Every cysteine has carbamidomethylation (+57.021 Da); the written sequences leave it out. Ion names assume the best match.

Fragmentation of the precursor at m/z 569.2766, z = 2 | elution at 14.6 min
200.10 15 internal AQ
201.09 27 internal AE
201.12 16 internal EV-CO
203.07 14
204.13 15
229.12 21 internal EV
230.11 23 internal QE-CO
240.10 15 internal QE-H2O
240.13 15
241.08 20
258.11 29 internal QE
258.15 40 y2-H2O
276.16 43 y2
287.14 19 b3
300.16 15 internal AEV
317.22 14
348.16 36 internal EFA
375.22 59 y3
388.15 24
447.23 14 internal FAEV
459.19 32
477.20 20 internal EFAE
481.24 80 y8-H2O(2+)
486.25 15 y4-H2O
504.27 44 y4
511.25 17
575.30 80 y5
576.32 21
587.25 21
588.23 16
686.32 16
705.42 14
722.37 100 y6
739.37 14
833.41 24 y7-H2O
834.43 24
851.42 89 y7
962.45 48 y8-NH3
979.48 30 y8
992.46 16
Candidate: SAQEFAEVEK
Assignment confidence: 99%
Alternative assignments: none in contention
Modified residues: none
Explained intensity: 75%
Cleavages seen: 7 of 9
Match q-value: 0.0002
Protein: Leukotriene A-4 hydrolase-like (LOC113521756, A0A6J1X1Z8)
Protein positions: 250-259
Protein's organism: Galleria mellonella
Precursor neutral mass: 1136.539 Da
Order not fixed by the main ion series: S1-A2, E9-K10

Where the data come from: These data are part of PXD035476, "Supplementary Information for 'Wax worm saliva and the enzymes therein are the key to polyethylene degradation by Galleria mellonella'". The sample under study is from Galleria mellonella. Experimental condition: material: saliva; time: larva; medium: beeswax. Peptides were generated by digestion with trypsin. Instrument for these spectra: Q Exactive HF.